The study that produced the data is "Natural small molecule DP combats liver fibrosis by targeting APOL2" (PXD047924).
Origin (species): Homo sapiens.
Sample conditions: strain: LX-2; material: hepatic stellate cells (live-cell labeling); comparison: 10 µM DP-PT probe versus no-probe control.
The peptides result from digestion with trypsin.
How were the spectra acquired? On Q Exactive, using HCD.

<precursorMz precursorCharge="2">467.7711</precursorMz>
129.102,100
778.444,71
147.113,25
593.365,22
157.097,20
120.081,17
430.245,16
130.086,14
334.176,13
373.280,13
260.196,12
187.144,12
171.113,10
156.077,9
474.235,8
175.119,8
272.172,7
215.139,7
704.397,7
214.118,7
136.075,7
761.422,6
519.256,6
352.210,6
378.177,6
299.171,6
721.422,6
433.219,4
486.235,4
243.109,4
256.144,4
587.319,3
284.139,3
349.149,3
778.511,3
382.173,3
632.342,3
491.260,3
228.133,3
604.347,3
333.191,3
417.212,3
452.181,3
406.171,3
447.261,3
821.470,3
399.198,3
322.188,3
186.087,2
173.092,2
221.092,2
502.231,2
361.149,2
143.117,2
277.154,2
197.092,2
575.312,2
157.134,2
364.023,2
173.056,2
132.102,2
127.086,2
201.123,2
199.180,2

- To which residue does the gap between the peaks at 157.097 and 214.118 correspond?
  The spacing comes out at 57.021. That corresponds to glycine (G), residue mass 57.021.

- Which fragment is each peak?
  {"a1": 129.102, "y1-NH3": 130.086, "immonium Y": 136.075, "y1": 147.113, "b1": 157.097, "int(GQ)": 186.087, "b2": 214.118, "int(GY)": 221.092, "int(GQG)": 243.109, "y2": 260.196, "int(YL)": 277.154, "int(GYL)": 334.176, "int(QGY)": 349.149, "y3": 373.280, "b4-NH3": 382.173, "b4": 399.198, "int(GQGY)": 406.171, "int(GYLI)": 447.261, "y5": 593.365, "y6-NH3": 704.397, "y6": 721.422, "y7-NH3": 761.422, "y7": 778.444}

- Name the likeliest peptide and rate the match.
  [+43.0058]-IGQGYLIK
Assignment confidence: 85%